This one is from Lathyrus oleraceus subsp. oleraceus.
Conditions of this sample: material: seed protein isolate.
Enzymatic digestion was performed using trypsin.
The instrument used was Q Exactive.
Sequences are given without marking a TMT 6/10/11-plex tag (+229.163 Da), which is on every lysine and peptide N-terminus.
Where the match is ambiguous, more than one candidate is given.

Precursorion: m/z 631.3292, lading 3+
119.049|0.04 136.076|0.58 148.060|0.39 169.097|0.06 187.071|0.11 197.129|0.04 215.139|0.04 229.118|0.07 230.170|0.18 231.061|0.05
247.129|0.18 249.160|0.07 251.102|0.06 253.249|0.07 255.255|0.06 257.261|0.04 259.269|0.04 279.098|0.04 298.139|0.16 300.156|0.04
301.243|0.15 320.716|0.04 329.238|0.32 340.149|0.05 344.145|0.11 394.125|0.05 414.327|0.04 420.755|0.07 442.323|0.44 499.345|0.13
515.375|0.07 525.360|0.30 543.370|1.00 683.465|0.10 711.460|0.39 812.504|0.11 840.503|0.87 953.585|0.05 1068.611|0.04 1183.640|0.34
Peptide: VLTPAEIDDYLGEVE
Estimated confidence: confident, 99%
Other candidates: none
Mods: only the fixed ones | Elemental formula: C82[13C]4H135N16[15N]O30 | Share of listed intensity explained: 91% | Backbone bonds with an ion: 10 of 14 | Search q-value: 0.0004 | Organism: Pisum sativum
Annotation: {"imm(Y)": 136.076, "y1": 148.060, "internal PA": 169.097, "internal GE": 187.071, "internal LT-H2O": 197.129, "internal LT": 215.139, "y2-H2O": 229.118, "cleaved tag": 230.170, "internal DD": 231.061, "y2": 247.129, "internal DY-CO": 251.102, "internal DY": 279.098, "internal PAE": 298.139, "internal LGE": 300.156, "a1": 301.243, "b1": 329.238, "internal IDD": 344.145, "internal DDY": 394.125, "a2": 414.327, "b2": 442.323, "a3": 515.375, "b3-H2O": 525.360, "b3": 543.370, "a5": 683.465, "b5": 711.460, "a6": 812.504, "b6": 840.503, "b7": 953.585, "b8": 1068.611, "b9": 1183.640}